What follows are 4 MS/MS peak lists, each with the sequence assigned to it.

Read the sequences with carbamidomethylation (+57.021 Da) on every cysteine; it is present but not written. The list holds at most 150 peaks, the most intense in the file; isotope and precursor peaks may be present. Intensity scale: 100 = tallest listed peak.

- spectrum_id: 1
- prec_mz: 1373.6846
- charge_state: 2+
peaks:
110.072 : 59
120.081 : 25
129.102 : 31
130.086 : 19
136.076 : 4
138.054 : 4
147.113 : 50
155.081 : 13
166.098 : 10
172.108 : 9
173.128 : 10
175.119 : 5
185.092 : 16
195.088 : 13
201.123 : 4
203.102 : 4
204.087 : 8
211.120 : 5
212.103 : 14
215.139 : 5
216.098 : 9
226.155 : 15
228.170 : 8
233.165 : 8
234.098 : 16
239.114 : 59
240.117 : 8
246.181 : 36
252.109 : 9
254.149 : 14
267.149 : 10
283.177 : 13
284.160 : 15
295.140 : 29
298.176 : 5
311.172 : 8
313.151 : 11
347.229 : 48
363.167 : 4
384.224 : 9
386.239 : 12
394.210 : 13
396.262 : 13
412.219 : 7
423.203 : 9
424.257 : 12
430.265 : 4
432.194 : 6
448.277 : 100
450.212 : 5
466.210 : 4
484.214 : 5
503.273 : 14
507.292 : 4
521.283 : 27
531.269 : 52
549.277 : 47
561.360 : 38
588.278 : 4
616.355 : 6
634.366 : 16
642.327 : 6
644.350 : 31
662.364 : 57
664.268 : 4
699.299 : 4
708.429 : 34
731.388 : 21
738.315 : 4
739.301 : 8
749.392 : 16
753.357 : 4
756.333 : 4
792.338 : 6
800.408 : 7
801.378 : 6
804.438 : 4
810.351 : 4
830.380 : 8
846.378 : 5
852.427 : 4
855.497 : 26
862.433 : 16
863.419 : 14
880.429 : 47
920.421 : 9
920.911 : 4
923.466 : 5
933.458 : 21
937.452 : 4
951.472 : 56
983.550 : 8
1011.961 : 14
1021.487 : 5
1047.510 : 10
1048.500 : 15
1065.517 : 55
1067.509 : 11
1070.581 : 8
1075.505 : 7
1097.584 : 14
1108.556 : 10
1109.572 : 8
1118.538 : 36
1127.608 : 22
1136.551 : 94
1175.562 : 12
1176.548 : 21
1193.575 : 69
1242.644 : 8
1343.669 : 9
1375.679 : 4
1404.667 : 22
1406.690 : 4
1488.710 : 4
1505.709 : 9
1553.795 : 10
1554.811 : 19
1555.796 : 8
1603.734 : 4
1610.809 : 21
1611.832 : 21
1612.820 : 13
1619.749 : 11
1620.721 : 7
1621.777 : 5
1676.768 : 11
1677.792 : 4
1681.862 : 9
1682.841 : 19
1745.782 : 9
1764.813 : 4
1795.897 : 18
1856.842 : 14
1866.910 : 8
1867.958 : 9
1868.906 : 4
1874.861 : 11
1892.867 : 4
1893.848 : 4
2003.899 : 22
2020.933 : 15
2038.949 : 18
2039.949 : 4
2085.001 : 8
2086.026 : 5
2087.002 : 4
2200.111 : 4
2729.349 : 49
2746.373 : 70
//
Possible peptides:
1. HTGPGVLSMANAGPNTNGSQFFITTVK (very high)
PTMs: none
Molecular formula: C120H188N34O38S
Backbone bonds with an ion: 22 of 26
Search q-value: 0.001
Fragment assignments: 448.277 y4, 1136.551 b12, 2746.373 precursor, 1193.575 b13, 110.072 imm H, 239.114 b2, 662.364 b7, 951.472 b10, 1065.517 b11, 531.269 b6-H2O, 147.113 y1, 347.229 y3, 549.277 b6, 880.429 b9, 561.360 y5, 1118.538 b12-H2O, 246.181 y2, 708.429 y6, 644.350 b7-H2O, 129.102 y1-H2O, 295.140 int(PNT-H2O), 521.283 a6, 855.497 y7, 120.081 imm F, 1404.667 b15, 1127.608 y10, 1610.809 y15, 731.388 b8-H2O, 933.458 b10-H2O, 1176.548 b13-NH3, 130.086 y1-NH3, 1795.897 y17, 2038.949 b21, 185.092 int(TT-H2O), 634.366 a7, 749.392 b8, 862.433 b9-H2O, 1048.500 b11-NH3, 2020.933 b21-H2O, 212.103 int(PN), 254.149 int(PGV), 155.081 int(GP), 1175.562 b13-H2O, 313.151 int(PNT), 1874.861 b20-NH3, 1619.749 b17, 1676.768 b18, 173.128 int(LS-CO), 1108.556 a12, 1047.510 b11-H2O, 1553.795 y14, 423.203 int(QFF), 216.098 int(NT), 1505.709 b16, 1745.782 b19-H2O, 1681.862 y16, 311.172 int(GPGV), 983.550 y8, 240.117 b2 isotope, 830.380 b18-NH3²⁺, 228.170 y2-H2O, 1070.581 y9, 2085.001 y20, 801.378 b17-H2O²⁺, 432.194 b5-H2O, 211.120 a2, 450.212 b5, 484.214 int(PNTNG), 215.139 int(IT), 588.278 b13-H2O²⁺, 201.123 int(LS), 203.102 int(TT), 2039.949 b21 isotope, 753.357 b16²⁺, 363.167 int(SQF), 430.265 y4-H2O

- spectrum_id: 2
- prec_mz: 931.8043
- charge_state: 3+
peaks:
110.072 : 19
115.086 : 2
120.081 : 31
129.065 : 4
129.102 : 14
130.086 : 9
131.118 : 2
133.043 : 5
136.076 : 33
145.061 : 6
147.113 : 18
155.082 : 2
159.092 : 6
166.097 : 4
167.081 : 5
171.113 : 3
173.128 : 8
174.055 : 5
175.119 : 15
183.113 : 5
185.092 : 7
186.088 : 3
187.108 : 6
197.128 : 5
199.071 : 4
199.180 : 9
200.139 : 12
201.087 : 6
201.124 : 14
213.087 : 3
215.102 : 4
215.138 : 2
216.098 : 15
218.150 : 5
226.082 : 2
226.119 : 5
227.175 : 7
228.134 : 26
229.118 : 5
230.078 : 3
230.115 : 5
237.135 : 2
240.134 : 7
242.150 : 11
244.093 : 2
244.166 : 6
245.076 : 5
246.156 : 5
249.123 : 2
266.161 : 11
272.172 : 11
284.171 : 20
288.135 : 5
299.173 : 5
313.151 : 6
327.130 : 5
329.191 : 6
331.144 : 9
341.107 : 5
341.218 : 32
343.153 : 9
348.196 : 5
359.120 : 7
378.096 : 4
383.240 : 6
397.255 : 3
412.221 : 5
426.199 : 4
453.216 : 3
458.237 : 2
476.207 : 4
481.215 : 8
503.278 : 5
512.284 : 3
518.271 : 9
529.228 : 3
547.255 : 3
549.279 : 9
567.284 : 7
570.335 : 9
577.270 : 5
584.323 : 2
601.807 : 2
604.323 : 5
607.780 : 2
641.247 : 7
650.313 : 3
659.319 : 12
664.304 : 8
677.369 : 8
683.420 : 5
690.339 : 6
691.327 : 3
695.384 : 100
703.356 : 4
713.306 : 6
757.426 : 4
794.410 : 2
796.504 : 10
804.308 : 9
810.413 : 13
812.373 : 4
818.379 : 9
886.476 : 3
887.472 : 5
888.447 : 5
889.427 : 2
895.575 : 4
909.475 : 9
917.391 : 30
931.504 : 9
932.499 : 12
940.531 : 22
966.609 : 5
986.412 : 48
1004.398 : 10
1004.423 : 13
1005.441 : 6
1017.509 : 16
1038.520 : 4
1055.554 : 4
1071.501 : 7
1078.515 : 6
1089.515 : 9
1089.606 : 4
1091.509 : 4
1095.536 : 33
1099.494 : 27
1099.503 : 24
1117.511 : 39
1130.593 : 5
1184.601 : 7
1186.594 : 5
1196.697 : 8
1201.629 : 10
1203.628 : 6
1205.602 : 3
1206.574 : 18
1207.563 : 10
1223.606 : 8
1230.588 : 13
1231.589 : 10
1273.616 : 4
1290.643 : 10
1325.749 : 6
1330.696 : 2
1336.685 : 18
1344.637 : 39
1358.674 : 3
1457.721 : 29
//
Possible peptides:
1. TNQHCYISILNIIQGEVDPSQVHK (very high)
PTMs: only the fixed ones
Molecular formula: C121H193N35O39S
Backbone bonds with an ion: 19 of 23
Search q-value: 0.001
Fragment assignments: 695.384 y6, 986.412 b8-H2O, 1117.511 b9, 1344.637 b11, 1095.536 y10, 136.076 imm Y, 341.218 int(ILN), 917.391 b7, 1457.721 b12, 228.134 int(LN), 1099.503 b9-H2O, 284.171 y2, 110.072 imm H, 1336.685 y12, 1206.574 y11-NH3, 147.113 y1, 216.098 b2, 201.124 int(IS), 129.102 y1-H2O, 1004.423 b8, 1230.588 b10, 810.413 y7, 200.139 int(LN-CO), 242.150 int(IQ), 266.161 y2-H2O, 1231.589 b10 isotope, 1089.515 a9, 130.086 y1-NH3, 549.279 int(PSQVH), 909.475 y8, 199.180 int(IL-CO), 804.308 b6, 481.215 b4, 664.304 b11-NH3²⁺, 677.369 y6-H2O, 1223.606 y11, 173.128 int(IS-CO), 185.092 int(PS), 227.175 int(IL), 641.247 b5, 383.240 y3, 313.151 int(PSQ), 1078.515 y10-NH3, 187.108 int(VD-CO), 183.113 int(IS-H2O), 327.130 b3-NH3, 299.173 int(IQG), 229.118 int(EV), 167.081 int(PS-H2O), 133.043 imm C(cam), 348.196 y6²⁺, 412.221 int(PSQV), 199.071 b2-NH3, 1038.520 y9, 215.102 int(VD), 213.087 int(DP), 186.088 int(QG), 1205.602 y11-H2O, 237.135 int(VH)

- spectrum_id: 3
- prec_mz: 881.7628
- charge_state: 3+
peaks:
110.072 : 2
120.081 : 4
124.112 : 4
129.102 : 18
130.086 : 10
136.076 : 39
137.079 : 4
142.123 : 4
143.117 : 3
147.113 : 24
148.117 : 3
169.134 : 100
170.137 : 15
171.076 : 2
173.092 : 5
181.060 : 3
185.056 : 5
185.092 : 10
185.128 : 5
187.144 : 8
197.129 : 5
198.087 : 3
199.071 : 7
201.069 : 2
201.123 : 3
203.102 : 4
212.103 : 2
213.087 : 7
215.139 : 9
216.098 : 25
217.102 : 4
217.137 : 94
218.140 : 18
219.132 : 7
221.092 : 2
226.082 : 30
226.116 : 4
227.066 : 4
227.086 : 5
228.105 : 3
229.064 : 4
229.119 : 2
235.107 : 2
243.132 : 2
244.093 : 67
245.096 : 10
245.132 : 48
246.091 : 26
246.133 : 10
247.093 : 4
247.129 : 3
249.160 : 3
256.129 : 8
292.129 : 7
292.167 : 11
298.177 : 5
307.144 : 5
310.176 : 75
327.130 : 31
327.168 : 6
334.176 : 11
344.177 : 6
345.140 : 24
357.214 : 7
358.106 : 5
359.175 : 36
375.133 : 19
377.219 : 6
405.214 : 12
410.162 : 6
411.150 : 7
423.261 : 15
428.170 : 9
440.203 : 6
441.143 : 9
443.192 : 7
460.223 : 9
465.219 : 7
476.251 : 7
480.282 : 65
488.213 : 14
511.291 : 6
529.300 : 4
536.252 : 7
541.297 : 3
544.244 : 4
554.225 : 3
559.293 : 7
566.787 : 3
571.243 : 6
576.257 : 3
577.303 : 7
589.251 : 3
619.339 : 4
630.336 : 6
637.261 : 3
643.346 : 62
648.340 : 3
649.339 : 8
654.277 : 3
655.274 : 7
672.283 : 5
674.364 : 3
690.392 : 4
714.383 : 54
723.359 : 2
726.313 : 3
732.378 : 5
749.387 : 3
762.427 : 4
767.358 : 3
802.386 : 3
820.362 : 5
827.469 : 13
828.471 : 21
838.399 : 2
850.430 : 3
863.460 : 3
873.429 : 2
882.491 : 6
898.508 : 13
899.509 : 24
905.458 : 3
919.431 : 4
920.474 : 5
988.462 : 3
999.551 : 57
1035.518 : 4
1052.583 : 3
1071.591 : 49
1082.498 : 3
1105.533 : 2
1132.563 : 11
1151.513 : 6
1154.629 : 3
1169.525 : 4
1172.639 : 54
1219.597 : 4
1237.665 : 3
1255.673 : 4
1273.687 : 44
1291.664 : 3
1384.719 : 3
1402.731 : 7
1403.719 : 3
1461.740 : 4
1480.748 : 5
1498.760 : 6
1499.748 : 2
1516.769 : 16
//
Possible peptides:
1. LYGHGYEVYSLAASPDGTLLASACK (high)
PTMs: only the fixed ones
Molecular formula: C118H179N29O38S
Backbone bonds with an ion: 16 of 24
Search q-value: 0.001
Fragment assignments: 136.076 imm Y, 147.113 y1, 129.102 y1-H2O, 1132.563 y11, 334.176 b3, 130.086 y1-NH3, 460.223 b8²⁺, 649.339 y6, 536.252 y5, 465.219 y4, 1151.513 b10-H2O, 307.144 y2, 820.362 b7, 920.474 y9, 1169.525 b10, 919.431 b8, 137.079 imm Y isotope, 762.427 y7, 1219.597 y12, 1035.518 y10, 576.257 b10-H2O²⁺, 566.787 y11²⁺, 863.460 y8, 249.160 a2, 1082.498 b9, 148.117 y1 isotope, 110.072 imm H

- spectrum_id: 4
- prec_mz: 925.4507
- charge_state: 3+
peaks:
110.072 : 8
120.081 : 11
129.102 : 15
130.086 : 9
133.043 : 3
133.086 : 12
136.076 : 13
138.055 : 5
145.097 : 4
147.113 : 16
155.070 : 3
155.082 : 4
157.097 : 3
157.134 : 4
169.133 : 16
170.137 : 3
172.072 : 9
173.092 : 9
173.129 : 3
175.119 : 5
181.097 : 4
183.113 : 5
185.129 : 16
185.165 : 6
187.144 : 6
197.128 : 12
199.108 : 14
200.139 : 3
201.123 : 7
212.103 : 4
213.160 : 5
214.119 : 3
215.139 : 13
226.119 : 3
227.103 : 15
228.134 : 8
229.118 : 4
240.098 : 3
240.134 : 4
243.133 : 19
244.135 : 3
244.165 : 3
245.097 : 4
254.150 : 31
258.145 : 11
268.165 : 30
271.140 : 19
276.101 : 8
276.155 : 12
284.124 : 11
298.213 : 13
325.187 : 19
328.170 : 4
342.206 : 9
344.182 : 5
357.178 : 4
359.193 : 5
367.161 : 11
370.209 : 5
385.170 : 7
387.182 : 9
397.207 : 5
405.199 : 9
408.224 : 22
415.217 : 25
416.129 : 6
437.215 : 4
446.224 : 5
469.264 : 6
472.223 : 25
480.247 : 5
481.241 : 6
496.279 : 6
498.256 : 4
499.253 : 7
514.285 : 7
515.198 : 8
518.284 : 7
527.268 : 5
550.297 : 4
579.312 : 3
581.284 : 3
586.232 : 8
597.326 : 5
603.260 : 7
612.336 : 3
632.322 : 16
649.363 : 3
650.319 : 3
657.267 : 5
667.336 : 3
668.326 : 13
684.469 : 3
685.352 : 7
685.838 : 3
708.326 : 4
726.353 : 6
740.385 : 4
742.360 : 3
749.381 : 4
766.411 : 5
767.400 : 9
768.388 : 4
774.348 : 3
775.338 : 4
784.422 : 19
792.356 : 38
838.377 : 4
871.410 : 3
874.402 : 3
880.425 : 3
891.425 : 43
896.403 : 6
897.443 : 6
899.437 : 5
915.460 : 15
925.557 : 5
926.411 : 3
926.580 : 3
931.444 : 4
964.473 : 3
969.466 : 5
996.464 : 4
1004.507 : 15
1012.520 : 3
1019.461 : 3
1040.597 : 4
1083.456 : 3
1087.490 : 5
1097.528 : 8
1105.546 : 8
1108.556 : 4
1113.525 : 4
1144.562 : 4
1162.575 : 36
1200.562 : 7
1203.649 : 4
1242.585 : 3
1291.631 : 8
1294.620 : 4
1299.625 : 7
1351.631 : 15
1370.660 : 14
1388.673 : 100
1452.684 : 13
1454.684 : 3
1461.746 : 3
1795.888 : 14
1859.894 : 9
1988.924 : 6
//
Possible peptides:
1. ATLEVGNVMPVGAM(+15.99)PEGTIVCNLEEK (very high)
PTMs: oxidation on M14
Molecular formula: C117H196N30O41S3
Backbone bonds with an ion: 19 of 25
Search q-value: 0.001
Taxon: Spodoptera frugiperda
Fragment assignments: 1388.673 y12, 891.425 y7, 792.356 y6, 1162.575 y10, 254.150 int(PVG), 268.165 b3-H2O, 472.223 int(PVGAM(+15.99)), 415.217 b4, 784.422 b8, 271.140 int(VGN), 243.133 int(LE), 325.187 int(PVGA), 169.133 int(PV-CO), 147.113 y1, 632.322 y5, 1004.507 y8, 227.103 int(PE), 915.460 b9, 129.102 y1-H2O, 1795.888 y17-CH4SO, 199.108 int(PE-CO), 1370.660 y12-H2O, 215.139 int(TL), 668.326 b7-NH3, 276.155 y2, 197.128 int(PV), 258.145 y2-H2O, 284.124 int(PEG), 767.400 b8-NH3, 405.199 y3, 130.086 y1-NH3, 172.072 int(GN), 387.182 y3-H2O, 1859.894 y17, 173.092 b2, 276.101 int(GAM(+15.99)), 1291.631 y11, 1105.546 y9, 228.134 int(NL), 201.123 int(EV-CO), 685.352 b7, 518.284 y4, 514.285 b5, 385.170 int(PEGT), 185.165 int(IV-CO), 897.443 b9-H2O, 187.144 int(TL-CO), 496.279 b5-H2O, 766.411 b8-H2O, 344.182 int(TLE), 597.326 int(PEGTIV), 370.209 int(VGNV), 397.207 b4-H2O, 213.160 int(IV), 357.178 int(NLE), 328.170 int(VMP), 155.082 b2-H2O, 245.097 int(M(+15.99)P), 229.118 int(EV), 1144.562 y10-H2O, 145.097 a2, 437.215 y7-H2O²⁺, 498.256 int(PEGTI), 775.338 y6-NH3, 667.336 b7-H2O, 200.139 int(NL-CO), 157.097 int(VG), 244.135 int(LE) isotope, 685.838 y12-H2O²⁺, 874.402 y7-NH3, 774.348 y6-H2O, 214.119 int(NV), 133.043 imm C(cam), 1012.520 b10, 170.137 int(PV-CO) isotope

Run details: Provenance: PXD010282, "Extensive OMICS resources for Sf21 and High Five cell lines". The study covers Spodoptera frugiperda and Trichoplusia ni. The protease used was trypsin. The software merged each recognised isotope cluster into one peak at charge 1.